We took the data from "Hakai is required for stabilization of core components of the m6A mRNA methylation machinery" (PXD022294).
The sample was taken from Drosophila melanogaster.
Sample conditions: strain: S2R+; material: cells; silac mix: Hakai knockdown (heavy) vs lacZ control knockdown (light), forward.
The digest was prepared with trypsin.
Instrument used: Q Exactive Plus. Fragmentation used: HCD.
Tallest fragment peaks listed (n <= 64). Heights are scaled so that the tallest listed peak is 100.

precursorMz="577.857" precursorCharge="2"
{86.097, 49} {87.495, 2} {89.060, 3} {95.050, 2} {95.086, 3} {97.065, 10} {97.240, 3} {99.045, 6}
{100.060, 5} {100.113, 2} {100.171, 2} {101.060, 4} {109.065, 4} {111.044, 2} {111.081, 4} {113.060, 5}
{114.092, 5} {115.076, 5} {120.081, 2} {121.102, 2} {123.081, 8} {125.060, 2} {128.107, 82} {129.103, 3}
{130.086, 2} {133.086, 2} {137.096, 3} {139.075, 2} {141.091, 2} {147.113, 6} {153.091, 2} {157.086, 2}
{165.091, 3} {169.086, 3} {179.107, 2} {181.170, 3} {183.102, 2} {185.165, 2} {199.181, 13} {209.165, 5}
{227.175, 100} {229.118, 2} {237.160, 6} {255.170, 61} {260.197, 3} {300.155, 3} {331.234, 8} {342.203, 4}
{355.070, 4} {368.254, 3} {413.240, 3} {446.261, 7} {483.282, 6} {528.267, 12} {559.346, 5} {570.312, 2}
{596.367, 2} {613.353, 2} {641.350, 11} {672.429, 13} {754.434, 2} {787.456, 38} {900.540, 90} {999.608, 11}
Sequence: (+42.01)-IVIDLIDAIK [likely]
Fragment matches: [(227.175, "a2"), (900.540, "y8"), (128.107, "a1"), (255.170, "b2"), (86.097, "imm L/I"), (787.456, "y7"), (672.429, "y6"), (999.608, "y9"), (331.234, "y3"), (446.261, "y4"), (483.282, "b4"), (237.160, "b2-18"), (147.113, "y1"), (559.346, "y5"), (342.203, "IDL internal"), (413.240, "LIDA internal"), (260.197, "y2"), (368.254, "b3"), (129.103, "y1-18"), (300.155, "IDA internal"), (130.086, "y1-17"), (229.118, "ID internal"), (596.367, "b5")]